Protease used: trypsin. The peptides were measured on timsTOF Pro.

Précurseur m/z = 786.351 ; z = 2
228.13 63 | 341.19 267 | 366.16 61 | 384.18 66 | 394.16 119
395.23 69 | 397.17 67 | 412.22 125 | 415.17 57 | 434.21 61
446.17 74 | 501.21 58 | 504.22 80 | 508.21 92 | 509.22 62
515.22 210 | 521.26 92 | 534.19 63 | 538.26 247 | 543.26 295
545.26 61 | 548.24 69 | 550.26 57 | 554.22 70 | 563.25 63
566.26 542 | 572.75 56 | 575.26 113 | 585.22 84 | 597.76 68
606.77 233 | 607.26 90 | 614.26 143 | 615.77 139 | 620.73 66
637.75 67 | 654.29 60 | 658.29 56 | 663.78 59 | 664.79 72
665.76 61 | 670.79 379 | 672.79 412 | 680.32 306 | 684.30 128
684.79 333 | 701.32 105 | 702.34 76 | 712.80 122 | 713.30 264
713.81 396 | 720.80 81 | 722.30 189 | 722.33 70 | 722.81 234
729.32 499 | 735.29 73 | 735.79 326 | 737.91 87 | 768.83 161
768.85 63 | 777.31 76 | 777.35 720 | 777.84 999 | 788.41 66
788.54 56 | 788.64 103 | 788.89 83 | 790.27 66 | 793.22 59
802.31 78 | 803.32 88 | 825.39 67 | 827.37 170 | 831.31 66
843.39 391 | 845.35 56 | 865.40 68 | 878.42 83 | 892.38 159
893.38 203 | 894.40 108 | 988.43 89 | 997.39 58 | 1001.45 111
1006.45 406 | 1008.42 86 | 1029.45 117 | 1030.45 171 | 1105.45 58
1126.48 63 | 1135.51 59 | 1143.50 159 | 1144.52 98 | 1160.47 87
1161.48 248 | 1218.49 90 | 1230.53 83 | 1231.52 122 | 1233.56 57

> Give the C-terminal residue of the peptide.
Lysine, written K.

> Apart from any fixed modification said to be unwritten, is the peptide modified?
No, there is none to report.

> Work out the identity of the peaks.
| m/z | ion |
|---|---|
| 341.19 | y3 +HGK |
| 412.22 | y4 +A |
| 543.26 | y5 +M |
| 680.32 | y6 +H |
| 843.39 | y7 +Y |
| 1006.45 | y8 +Y |
| 1143.50 | y9 +H |
| 1230.53 | y10 +S |
| 615.77 | y10++ |
| 672.79 | y11++ +N |
| 228.13 | b2 +LN |
| 566.26 | b5 +NSH |
| 729.32 | b6 +Y |
| 892.38 | b7 +Y |
| 1029.45 | b8 +H |
| 515.22 | b8++ |
| 1160.47 | b9 +M |
| 1231.52 | b10 +A |
| 684.79 | b11++ +H |
| 713.30 | b12++ +G |
| 1126.48 | y9-NH3 |
| 606.77 | y10-H2O++ |
| 663.78 | y11-H2O++ |
| 720.80 | y12-H2O++ |
| 548.24 | b5-H2O |
| 607.26 | b10-H2O++ |
| 1001.45 | a8 |
| 777.35 | parent-H2O++ |
| 777.84 | parent-NH3++ |
| 713.81 | b12++ isotope |

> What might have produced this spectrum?
LNNSHYYHMAHGK
How sure: firm, 99%

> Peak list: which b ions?
b2, b5, b6, b7, b8, b9, b10, b11 and b12.

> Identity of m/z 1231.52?
m/z 1231.52 is b10: the first 10 residues (LNNSHYYHMA), charge 1+.